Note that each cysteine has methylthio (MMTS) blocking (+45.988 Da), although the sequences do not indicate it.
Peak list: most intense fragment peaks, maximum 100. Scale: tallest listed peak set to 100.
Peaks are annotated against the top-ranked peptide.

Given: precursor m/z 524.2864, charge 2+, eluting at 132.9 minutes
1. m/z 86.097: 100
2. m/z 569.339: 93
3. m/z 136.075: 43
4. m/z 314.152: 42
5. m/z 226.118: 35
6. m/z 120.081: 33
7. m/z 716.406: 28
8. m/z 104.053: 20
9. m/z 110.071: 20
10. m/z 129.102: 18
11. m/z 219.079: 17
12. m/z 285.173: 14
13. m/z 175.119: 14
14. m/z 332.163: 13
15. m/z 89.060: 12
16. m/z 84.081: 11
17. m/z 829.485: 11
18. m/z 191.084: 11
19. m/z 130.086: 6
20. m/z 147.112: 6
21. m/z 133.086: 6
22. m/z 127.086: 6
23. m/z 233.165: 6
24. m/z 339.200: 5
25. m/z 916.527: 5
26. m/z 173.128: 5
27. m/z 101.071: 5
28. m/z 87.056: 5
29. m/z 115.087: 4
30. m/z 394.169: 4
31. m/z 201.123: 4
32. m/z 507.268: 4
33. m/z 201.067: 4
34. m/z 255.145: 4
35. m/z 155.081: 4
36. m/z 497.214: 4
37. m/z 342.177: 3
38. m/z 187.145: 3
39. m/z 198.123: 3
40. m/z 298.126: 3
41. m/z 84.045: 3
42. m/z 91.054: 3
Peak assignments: 86.097 (imm(L/I)); 104.053 (imm(M)); 120.081 (imm(F)); 173.128 (internal SL-CO); 175.119 (y1); 191.084 (a2); 201.067 (b2-H2O); 201.123 (internal SL); 219.079 (b2); 255.145 (y2-NH3); 285.173 (y5^2); 314.152 (b3-H2O); 332.163 (b3); 342.177 (y3-NH3); 569.339 (y5); 716.406 (y6); 829.485 (y7); 916.527 (y8)
Putative peptide: MSLFPLSPR
Probability: 99%
Theoretical neutral mass: 1046.5583 Da | Error: -0.0 ppm | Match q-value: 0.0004 | Source protein: Probable ATP-dependent RNA helicase DHR1 (ECM16, Q04217) | Protein positions: 902-910 | Protein's organism: Saccharomyces cerevisiae | Residues whose order the peaks leave open: P5-P8

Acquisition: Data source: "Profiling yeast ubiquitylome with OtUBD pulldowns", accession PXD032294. Sample: Saccharomyces cerevisiae. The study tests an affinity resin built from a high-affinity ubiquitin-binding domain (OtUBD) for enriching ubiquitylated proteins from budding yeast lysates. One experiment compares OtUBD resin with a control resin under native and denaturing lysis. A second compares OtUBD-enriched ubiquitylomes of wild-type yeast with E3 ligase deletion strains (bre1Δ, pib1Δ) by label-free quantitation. Recorded for this sample: material: whole cell lysate, affinity pulldown eluate; medium: YPD; time: mid-exponential phase. The peptides come from proteins digested with trypsin. The mass spectrometer used for acquisition was Q Exactive.